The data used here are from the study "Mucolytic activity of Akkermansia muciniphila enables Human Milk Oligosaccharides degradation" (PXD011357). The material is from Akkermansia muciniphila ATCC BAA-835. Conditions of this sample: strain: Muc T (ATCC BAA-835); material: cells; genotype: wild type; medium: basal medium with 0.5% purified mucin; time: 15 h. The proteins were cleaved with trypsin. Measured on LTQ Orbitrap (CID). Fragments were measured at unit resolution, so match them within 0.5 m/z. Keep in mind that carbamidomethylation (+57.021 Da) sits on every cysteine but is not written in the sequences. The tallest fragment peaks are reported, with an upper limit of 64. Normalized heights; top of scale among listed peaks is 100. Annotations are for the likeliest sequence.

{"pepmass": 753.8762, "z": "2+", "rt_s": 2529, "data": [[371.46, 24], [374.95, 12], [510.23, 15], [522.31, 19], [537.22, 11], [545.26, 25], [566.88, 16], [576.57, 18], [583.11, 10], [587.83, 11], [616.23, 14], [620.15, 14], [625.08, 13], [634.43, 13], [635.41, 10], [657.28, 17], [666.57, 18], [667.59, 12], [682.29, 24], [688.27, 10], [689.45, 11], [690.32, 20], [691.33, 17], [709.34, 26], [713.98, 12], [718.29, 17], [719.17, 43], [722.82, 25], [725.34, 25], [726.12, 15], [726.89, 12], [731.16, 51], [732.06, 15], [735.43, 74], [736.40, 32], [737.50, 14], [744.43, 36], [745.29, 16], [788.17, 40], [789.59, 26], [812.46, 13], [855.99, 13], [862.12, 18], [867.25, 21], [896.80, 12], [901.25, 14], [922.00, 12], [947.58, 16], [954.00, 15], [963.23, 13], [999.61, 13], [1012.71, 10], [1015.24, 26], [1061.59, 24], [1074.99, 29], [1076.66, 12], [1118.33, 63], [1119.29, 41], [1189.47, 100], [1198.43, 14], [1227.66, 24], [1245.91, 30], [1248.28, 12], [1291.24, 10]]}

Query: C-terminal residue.
Lysine (K).

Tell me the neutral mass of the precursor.
It comes to 1505.738 Da, via (m/z − 1.00728) × 2.

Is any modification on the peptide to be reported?
Modifications to report: none.

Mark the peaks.
y3 +LDK 374.95
y5 +LG 545.26
y6 +W 731.16
y7 +G 788.17
y8 +I 901.25
y9 +C 1061.59
y10 +G 1118.33
y11 +A 1189.47
y13++ +PY 725.34
b7 719.17
precursor-H2O++ 744.43
y6 13C 732.06
y10 13C 1119.29

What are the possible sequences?
GPYAGCIGWLGLDK
Estimated confidence: 99%

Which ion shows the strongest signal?
m/z 1189.47 is labelled y11, which refers to the last 11 residues (AGCIGWLGLDK), charge 1+.

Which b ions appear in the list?
b7.